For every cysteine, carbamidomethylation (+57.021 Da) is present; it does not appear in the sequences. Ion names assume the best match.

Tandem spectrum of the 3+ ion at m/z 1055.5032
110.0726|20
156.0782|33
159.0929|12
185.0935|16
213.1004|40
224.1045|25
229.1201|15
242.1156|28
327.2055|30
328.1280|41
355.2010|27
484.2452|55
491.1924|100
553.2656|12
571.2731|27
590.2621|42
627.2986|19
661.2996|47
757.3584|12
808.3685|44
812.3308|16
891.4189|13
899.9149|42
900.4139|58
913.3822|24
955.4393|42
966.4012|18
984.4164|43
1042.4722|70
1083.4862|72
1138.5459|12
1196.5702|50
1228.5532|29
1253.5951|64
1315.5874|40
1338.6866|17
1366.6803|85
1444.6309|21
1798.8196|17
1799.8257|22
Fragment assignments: 156.08 [y1], 213.10 [y2], 328.13 [y3], 491.19 [y4], 590.26 [y5], 661.30 [y6], 808.37 [y7], 955.44 [y8], 1042.47 [y9], 1228.55 [y10], 1315.59 [y11], 1444.63 [y12], 1798.82 [y16], 899.91 [y16(2+)], 229.12 [b2], 812.33 [b7], 913.38 [b8], 984.42 [b9], 1083.49 [b10], 1196.57 [b11], 1253.60 [b12], 627.30 [b12(2+)], 1366.68 [b13], 966.40 [b9-H2O], 1338.69 [a13], 185.09 [internal-PS], 224.10 [internal-PSG-H2O], 242.12 [internal-PSG], 355.20 [internal-GLPS], 484.25 [internal-PSGLE], 571.27 [internal-PSGLES], 110.07 [H immonium], 159.09 [W immonium], 900.41 [y16(2+) 13C], 1799.83 [y16 13C]
Ranked matches:
- VEMEDAHTAVIGLPSGLESWSFFAVYDGH	almost certain
Modified residues: none; Molecular formula: C144H206N34O45S; Backbone bonds with an ion: 20 of 28; From protein: Protein phosphatase 1A (PPM1A, P35813); Species: Homo sapiens

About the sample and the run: Organism: Homo sapiens. Method used for fragmentation: HCD.